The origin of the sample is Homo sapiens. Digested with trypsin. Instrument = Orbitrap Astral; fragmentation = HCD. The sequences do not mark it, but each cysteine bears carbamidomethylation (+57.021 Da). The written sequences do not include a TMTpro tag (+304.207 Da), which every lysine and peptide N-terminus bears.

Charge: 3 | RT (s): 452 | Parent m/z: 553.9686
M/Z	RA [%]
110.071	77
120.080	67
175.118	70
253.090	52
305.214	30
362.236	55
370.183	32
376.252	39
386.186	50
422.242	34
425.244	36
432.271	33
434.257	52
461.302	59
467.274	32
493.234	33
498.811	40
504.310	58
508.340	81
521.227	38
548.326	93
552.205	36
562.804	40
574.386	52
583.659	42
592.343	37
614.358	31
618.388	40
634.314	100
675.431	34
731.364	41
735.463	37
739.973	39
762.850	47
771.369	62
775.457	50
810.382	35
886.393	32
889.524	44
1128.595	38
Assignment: GVLTVDHLCWR, secure, 99%
Modified residues: only the fixed ones | Share of listed intensity explained: 39% | Bond coverage: 9 of 10 | Protein match: Bridge-like lipid transfer protein family member 2 (BLTP2, Q14667) | Taxon: Homo sapiens
Annotated peaks: y1 175.118, y3 521.227, y4 634.314, y5 771.369, y5++ 386.186, y6 886.393, y7++ 493.234, b1 362.236, b2 461.302, b3 574.386, b4 675.431, b6 889.524, imm H 110.071, intact tag 305.214